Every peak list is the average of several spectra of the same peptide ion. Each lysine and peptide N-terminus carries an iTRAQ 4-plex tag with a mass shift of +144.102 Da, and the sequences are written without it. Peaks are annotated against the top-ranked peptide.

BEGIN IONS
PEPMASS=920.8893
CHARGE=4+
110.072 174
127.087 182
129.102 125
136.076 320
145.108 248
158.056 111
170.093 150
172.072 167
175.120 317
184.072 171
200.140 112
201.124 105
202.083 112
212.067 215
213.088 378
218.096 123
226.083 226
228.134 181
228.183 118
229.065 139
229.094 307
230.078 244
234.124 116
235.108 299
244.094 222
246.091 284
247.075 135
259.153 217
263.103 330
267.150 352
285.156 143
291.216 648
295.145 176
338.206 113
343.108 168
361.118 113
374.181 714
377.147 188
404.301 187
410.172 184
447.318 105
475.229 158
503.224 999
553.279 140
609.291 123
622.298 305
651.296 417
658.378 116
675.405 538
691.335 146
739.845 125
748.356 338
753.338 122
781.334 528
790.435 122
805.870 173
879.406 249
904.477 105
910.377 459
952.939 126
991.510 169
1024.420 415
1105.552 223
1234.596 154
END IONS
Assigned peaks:
145.108,intact tag
175.120,y1
184.072,int. NS-H2O
202.083,int. NS
218.096,int. NM-CO
226.083,int. EN-H2O
229.094,int. NN
230.078,int. DN
235.108,int. DF-CO
244.094,int. EN
246.091,int. NM
247.075,int. MD
259.153,b1
263.103,int. DF
267.150,int. FF-CO
295.145,int. FF
338.206,y4 2+
361.118,int. NMD
374.181,b2
377.147,int. FDN
410.172,int. DFF
447.318,y2
475.229,a3
503.224,b3
553.279,y8 2+
609.291,y9-NH3 2+
658.378,y4-NH3
675.405,y4
691.335,y10 2+
739.845,y11-NH3 2+
748.356,y11 2+
753.338,a5
781.334,b5
790.435,y5
805.870,y12 2+
879.406,y13 2+
904.477,y6
910.377,b6
952.939,y14 2+
991.510,y7
1024.420,b7
1105.552,y8
1234.596,y9
Top candidate: NDEFMENMNNMDFFFDNFENSNDNNKR 0.99
PTMs: only the fixed ones
Bond coverage: 19 of 26
Order not fixed by the main ion series: F4-M5, M8-F13

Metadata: Sampled organism(s): Plasmodium falciparum. Fragmentation mode: HCD.